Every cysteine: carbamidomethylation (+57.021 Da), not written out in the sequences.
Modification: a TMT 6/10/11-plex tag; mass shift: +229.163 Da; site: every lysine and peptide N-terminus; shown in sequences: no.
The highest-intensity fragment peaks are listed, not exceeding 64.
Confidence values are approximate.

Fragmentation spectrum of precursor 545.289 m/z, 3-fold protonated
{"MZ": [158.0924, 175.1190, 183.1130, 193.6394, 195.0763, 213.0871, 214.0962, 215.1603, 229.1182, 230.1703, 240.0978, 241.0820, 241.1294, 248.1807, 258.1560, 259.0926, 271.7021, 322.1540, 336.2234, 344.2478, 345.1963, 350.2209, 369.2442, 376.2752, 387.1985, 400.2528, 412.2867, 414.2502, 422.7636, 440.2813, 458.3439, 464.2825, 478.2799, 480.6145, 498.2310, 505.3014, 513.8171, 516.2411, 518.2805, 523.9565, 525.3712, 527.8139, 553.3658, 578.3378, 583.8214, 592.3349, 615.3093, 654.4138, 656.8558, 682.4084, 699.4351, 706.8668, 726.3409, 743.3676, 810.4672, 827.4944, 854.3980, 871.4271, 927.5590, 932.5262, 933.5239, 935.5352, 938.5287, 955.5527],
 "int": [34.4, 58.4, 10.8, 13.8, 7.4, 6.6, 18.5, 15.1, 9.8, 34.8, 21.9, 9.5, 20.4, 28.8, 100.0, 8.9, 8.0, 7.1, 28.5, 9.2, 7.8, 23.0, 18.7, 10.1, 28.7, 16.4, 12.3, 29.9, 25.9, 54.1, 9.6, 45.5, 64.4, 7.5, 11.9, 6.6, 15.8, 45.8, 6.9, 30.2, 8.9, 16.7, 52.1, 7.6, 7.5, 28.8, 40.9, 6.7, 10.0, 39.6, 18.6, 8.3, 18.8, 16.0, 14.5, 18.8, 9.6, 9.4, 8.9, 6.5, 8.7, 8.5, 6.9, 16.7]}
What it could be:
1. RALEQQVEEM(+15.99)R, probability 99%
Modifications: oxidation on M10
Molecular formula: C64[13C]4H117N20[15N]O23S
Calculated monoisotopic mass: 1632.8456 Da
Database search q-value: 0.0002
Protein's organism: Mus musculus
Order not shown by the fragments: A2-E4
Matched peaks: y1-NH3+ (158.0924); y1+ (175.1190); b1++ (193.6394); intact tag (230.1703); y2-CH4SO+ (258.1560); y2+ (322.1540); b4++ (350.2209); y3-CH4SO+ (387.1985); b5++ (414.2502); b2-NH3+ (440.2813); b6++ (478.2799); y4-CH4SO+ (516.2411); parent-CH4SO+++ (523.9565); b7++ (527.8139); b3-NH3+ (553.3658); b8-NH3++ (583.8214); b8++ (592.3349); y5-CH4SO+ (615.3093); b9++ (656.8558); b4-NH3+ (682.4084); b4+ (699.4351); y6-CH4SO+ (743.3676); b5-NH3+ (810.4672); b5+ (827.4944); y7-CH4SO+ (871.4271); a6+ (927.5590); b6-NH3+ (938.5287); b6+ (955.5527)

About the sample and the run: The sample was obtained from Mus musculus. Sample details: run type: fraction series; material: hippocampus; time: 12 months of age; extract: RIPA-insoluble fraction (8 M urea, 2% SDS); tmt mix: wild type and N40K transgenic; fraction: 30. Protease: trypsin. MS instrument: Q Exactive HF | fragmentation: HCD.